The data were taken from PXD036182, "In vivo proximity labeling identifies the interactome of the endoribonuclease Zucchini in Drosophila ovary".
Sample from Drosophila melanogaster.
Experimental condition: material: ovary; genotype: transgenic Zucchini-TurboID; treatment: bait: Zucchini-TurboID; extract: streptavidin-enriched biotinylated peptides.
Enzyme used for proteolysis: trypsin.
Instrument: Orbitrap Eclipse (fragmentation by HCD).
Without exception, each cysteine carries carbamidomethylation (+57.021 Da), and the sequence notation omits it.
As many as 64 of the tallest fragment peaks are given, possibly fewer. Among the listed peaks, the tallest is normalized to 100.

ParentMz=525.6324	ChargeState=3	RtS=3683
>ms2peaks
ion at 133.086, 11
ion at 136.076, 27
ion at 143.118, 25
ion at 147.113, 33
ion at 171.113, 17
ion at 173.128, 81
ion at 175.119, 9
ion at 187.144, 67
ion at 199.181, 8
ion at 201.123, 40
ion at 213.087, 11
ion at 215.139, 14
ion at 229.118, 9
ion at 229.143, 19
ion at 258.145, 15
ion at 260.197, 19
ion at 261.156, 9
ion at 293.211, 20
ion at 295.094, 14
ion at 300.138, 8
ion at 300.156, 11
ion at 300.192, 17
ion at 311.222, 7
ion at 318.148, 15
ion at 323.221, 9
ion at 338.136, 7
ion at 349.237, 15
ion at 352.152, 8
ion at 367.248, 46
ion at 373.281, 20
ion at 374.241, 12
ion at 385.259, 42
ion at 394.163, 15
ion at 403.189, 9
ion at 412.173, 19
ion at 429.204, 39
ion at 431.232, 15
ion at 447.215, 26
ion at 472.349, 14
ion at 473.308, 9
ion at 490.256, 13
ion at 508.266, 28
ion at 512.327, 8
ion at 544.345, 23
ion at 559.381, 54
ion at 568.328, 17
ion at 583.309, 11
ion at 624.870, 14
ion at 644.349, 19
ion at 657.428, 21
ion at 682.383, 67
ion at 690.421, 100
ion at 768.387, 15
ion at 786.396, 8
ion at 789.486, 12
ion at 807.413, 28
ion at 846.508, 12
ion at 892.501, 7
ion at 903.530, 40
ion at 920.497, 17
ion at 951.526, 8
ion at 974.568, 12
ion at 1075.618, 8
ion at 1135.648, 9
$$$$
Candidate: SLGIETAGGVMSVLIK
How sure: 99%
Other candidates: none found
Formula: C69H123N17O22S; Calculated monoisotopic mass: 1573.8749 Da; Backbone bonds with an ion: 13 of 15; Protein match: Heat shock 70 kDa protein cognate 4 (Hsc70-4, P11147); Residues: 400-415; Protein's organism: Drosophila melanogaster; Residues whose order the peaks leave open: S1-L2, I4-E5
Labelled peaks: 143.118 (int(LG-CO)); 147.113 (y1); 171.113 (int(LG)); 173.128 (a2); 187.144 (y3(2+)); 201.123 (b2); 258.145 (b3); 260.197 (y2); 300.138 (int(VMS-H2O)); 300.156 (int(GIE)); 300.192 (int(SVL)); 318.148 (int(VMS)); 373.281 (y3); 431.232 (int(MSVL)); 472.349 (y4); 559.381 (y5); 583.309 (b6-H2O); 690.421 (y6); 768.387 (b9-H2O); 786.396 (b9); 789.486 (y7); 846.508 (y8); 903.530 (y9); 974.568 (y10); 1075.618 (y11)